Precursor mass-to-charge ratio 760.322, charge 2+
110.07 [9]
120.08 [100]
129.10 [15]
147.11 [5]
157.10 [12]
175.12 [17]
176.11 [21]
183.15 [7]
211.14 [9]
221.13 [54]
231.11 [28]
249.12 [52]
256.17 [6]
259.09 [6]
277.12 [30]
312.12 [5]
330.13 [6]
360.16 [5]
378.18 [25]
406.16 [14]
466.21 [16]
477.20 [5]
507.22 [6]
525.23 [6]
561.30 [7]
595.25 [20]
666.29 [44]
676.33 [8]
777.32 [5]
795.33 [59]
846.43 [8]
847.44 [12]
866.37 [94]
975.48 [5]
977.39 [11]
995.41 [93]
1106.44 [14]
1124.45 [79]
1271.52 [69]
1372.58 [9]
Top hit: FTFEEAEAECTSR
Conf.: confident, 99%
Mods: none | Elemental formula: C64H94N16O25S | Calculated mass: 1518.6297 Da | Explained intensity: 85% | Backbone bonds with an ion: 9 of 12 | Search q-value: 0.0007 | Protein match: Versican core protein (Vcan, Q62059) | Residues: 261-273 | Measured neutral mass: 1518.629 Da
Identified fragments: 120.08 is imm. F, 866.37 is y(8), 995.41 is y(9), 1124.45 is y(10), 1271.52 is y(11), 795.33 is y(7), 221.13 is a(2), 249.12 is b(2), 666.29 is y(6), 277.12 is int(FE), 231.11 is b(2)-18, 378.18 is b(3)-18, 595.25 is y(5), 175.12 is y(1), 466.21 is y(4), 406.16 is int(FEE), 1106.44 is y(10)-18, 977.39 is y(9)-18, 259.09 is int(EE), 525.23 is b(4), 330.13 is int(EEA), 477.20 is int(FEEA), 312.12 is int(EEA-18), 777.32 is y(7)-18

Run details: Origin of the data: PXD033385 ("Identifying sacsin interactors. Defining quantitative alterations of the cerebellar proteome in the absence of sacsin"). The study's record names Homo sapiens and Mus musculus. The protein sample was treated with trypsin for digestion. Fragmented by HCD.